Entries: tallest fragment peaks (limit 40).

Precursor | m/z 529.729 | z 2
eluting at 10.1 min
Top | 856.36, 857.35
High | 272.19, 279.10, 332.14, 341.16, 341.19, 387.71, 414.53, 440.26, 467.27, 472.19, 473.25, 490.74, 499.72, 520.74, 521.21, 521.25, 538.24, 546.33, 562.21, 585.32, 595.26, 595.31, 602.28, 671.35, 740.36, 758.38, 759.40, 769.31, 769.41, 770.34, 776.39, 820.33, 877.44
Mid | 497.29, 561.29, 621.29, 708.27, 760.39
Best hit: TTSSSGVS[Phospho]PR - confident
Mods: phosphorylation on S8
Explained intensity: 36%
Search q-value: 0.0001
Protein match: Isoform 2 of DDB1- and CUL4-associated factor 10 (DCAF10, Q5QP82-2)
Order not fixed by the main ion series: V7-R10
Annotated peaks:
ion	m/z
y4	538.24
y5	595.26
y7	769.31
y8	856.36
b6	521.21
y3-H3PO4	341.19
y4-H3PO4	440.26
y5-H3PO4	497.29
y7-H3PO4	671.35
y8-H3PO4	758.38
b7-H2O	602.28

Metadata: The analysed material came from Homo sapiens. HEK293T cells expressing GFP-fused SRC kinase domain variants were compared with GFP-only control cells. Phosphopeptides were enriched and analysed by phosphoproteomics to study the effects of the variants. Recorded for this sample: strain: HEK293T; material: cell lysate; extract: TiO2 phosphopeptide enrichment. Digested with trypsin.